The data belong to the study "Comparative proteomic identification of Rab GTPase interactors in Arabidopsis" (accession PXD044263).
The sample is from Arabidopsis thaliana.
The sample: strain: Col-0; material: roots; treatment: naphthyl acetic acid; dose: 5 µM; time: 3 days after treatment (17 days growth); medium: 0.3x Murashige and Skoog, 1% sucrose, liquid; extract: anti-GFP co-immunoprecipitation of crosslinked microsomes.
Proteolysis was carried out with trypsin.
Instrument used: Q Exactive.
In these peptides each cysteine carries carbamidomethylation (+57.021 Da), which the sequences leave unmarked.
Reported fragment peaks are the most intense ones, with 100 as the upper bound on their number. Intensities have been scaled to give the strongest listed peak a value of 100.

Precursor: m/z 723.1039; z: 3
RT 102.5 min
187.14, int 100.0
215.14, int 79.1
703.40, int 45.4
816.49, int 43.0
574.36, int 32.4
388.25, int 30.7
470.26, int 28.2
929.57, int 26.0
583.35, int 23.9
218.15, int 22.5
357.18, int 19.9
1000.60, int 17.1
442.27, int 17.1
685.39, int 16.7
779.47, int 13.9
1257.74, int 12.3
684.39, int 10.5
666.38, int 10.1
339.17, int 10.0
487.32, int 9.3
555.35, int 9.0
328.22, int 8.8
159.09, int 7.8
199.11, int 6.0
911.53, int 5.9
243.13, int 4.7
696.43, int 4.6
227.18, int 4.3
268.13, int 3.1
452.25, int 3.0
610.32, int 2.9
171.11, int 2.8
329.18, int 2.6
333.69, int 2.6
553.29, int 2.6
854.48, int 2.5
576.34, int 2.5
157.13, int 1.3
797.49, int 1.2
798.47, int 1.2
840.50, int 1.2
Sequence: TLLPTSALITGVAILESVGIAK (confidence 0.99)
Theoretical neutral mass: 2166.2875 Da
Error: +1.1 ppm
Matched peaks:
171.11: int(VA)
187.14: a2
199.11: int(PT)
215.14: b2
218.15: y2
227.18: int(LL)
243.13: int(LE)
328.22: b3
329.18: int(TGVA)
357.18: int(PTSA)
388.25: y4
470.26: int(PTSAL)
487.32: y5
574.36: y6
583.35: int(PTSALI)
666.38: b7-H2O
684.39: b7
685.39: y7-H2O
703.40: y7
779.47: b8-H2O
797.49: b8
798.47: y8-H2O
816.49: y8
911.53: y19-H2O^2+
929.57: y9
1000.60: y10
1257.74: y13